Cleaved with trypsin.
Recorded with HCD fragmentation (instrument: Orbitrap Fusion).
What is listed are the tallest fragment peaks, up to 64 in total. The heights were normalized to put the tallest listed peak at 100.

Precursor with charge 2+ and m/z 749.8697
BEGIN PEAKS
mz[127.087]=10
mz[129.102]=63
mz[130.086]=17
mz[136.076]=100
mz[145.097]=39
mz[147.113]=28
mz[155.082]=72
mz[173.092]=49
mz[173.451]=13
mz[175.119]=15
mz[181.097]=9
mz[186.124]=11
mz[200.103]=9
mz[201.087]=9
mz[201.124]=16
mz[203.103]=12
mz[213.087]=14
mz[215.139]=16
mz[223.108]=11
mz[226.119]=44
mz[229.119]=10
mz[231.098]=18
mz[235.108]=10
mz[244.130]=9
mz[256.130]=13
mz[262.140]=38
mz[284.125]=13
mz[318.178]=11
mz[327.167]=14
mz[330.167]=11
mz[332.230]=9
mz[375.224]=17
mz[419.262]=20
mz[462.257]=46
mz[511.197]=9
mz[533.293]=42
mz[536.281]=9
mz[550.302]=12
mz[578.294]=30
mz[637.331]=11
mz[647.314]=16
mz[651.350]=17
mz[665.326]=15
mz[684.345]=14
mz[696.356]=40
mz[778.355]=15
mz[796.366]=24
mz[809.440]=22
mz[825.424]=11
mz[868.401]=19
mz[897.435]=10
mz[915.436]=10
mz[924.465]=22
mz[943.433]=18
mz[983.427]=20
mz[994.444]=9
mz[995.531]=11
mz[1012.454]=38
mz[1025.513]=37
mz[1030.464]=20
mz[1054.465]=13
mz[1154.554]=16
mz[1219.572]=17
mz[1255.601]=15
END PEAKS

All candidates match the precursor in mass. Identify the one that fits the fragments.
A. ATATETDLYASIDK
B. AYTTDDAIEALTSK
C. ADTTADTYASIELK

Candidate A. Totals of matched b and y ions: 13 for A, 2 for B and 1 for C.

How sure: 0.99
Peak identities:
- y1-H2O, 129.102
- y1-NH3, 130.086
- imm. Y, 136.076
- a2, 145.097
- y1, 147.113
- b2-H2O, 155.082
- b2, 173.092
- SI internal, 201.124
- TE-CO internal, 203.103
- TE-H2O internal, 213.087
- b3-H2O, 226.119
- DL internal, 229.119
- TE internal, 231.098
- YA internal, 235.108
- b3, 244.130
- y2, 262.140
- b4-H2O, 327.167
- TDL internal, 330.167
- y3, 375.224
- y4, 462.257
- y5, 533.293
- y6, 696.356
- y7, 809.440
- y8, 924.465
- y9, 1025.513
- y10, 1154.554
- y11, 1255.601